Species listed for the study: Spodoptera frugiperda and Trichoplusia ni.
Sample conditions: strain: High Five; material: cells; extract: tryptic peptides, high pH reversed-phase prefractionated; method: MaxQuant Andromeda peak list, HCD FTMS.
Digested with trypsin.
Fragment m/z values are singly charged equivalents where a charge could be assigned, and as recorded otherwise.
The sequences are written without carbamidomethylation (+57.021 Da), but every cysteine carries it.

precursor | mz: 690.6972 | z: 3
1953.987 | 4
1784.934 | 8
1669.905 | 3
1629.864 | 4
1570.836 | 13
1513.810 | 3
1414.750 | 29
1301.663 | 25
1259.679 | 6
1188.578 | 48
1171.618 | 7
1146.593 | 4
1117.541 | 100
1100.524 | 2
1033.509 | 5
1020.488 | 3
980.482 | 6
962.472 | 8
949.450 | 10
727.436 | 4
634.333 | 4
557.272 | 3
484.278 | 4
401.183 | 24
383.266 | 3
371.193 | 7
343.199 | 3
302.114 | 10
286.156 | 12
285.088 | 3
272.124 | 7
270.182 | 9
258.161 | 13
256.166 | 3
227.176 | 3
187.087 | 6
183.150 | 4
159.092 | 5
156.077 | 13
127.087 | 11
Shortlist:
* VWDVGVLLAPAPRPDQAEH: 99%
Monoisotopic mass: 2069.0694 Da; Error: +0.2 ppm; Explained intensity: 83%; Backbone bonds with an ion: 11 of 18; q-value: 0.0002; Protein match: WD repeat and FYVE domain-containing protein 2 (LOC113493185, A0A7E5VEY9); Residues: 400-418; Precursor neutral mass: 2069.070 Da; Order not shown by the fragments: V1-W2, P12-E18
Explained peaks: y1 at 156.077, y8 at 949.450, y9 at 1020.488, y10 at 1117.541, y11 at 1188.578, y12 at 1301.663, y13 at 1414.750, y14 at 1513.810, y15 at 1570.836, y16 at 1669.905, y17 at 1784.934, b2 at 286.156, b3 at 401.183, b5 at 557.272, y10-17 at 1100.524, y18-17 at 1953.987, a2 at 258.161, int LL at 227.176, int VGV at 256.166, int GVL at 270.182, int DVG at 272.124, int WD at 302.114, int DVGV at 371.193, int GVLL at 383.266, int PAPRPD at 634.333, immonium W at 159.092